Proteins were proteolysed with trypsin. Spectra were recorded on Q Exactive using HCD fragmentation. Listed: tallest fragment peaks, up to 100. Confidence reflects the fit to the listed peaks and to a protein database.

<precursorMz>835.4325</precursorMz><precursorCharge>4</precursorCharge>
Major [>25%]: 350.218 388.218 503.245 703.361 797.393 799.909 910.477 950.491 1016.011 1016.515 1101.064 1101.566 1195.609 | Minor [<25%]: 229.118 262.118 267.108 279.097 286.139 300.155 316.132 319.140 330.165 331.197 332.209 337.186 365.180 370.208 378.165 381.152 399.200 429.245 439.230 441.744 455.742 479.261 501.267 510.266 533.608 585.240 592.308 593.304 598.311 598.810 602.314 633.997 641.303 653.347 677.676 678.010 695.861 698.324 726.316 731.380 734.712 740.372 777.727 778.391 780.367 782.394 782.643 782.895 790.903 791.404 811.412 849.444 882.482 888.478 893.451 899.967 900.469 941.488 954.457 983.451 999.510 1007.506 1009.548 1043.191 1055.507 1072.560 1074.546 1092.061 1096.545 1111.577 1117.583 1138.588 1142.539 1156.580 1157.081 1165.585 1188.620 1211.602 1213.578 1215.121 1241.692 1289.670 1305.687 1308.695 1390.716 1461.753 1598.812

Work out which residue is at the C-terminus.
It is lysine (K).

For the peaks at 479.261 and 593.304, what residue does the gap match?
Observed 114.043, residue mass 114.043, matched to asparagine (N).

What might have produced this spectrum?
VIHENFGIVEGLMTTVHATTATQK[Carbamidomethyl]TVDGPSK
Confidence in the match: 90%

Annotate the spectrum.
229.118 is int. VE | 262.118 is int. NF | 267.108 is int. HE | 286.139 is int. VEG | 300.155 is int. EGL | 319.140 is int. NFG | 331.197 is y3 | 332.209 is b3-H2O | 350.218 is b3 | 370.208 is y4-H2O | 381.152 is int. HEN | 388.218 is y4 | 399.200 is b7++ | 439.230 is int. TTVH | 455.742 is b8++ | 479.261 is b4 | 501.267 is int. K[Carbamidomethyl]TVD | 503.245 is y5 | 533.608 is y15+++ | 593.304 is b5 | 598.311 is b11++ | 598.810 is b11++ isotope | 602.314 is y6 | 633.997 is y18+++ | 677.676 is y19+++ | 678.010 is y19+++ isotope | 695.861 is y13++ | 703.361 is y7 | 731.380 is y14++ | 740.372 is b6 | 780.367 is b7-NH3 | 782.394 is y29++++ | 782.643 is y29++++ isotope | 782.895 is y29++++ 2nd isotope | 790.903 is y15-H2O++ | 791.404 is y15-H2O++ isotope | 797.393 is b7 | 799.909 is y15++ | 849.444 is y16++ | 882.482 is a8 | 888.478 is y8 | 893.451 is b8-NH3 | 899.967 is y17++ | 900.469 is y17++ isotope | 910.477 is b8 | 941.488 is y18-H2O++ | 950.491 is y18++ | 999.510 is y9-NH3 | 1007.506 is y19-NH3++ | 1009.548 is b9 | 1016.011 is y19++ | 1016.515 is b19-H2O++ | 1072.560 is y20++ | 1092.061 is y21-H2O++ | 1101.064 is y21++ | 1101.566 is y21++ isotope | 1117.583 is y10 | 1138.588 is b10 | 1156.580 is y22-H2O++ | 1157.081 is y22-NH3++ | 1165.585 is y22++ | 1188.620 is y11 | 1195.609 is b11 | 1215.121 is y23++ | 1289.670 is y12 | 1308.695 is b12 | 1390.716 is y13 | 1461.753 is y14 | 1598.812 is y15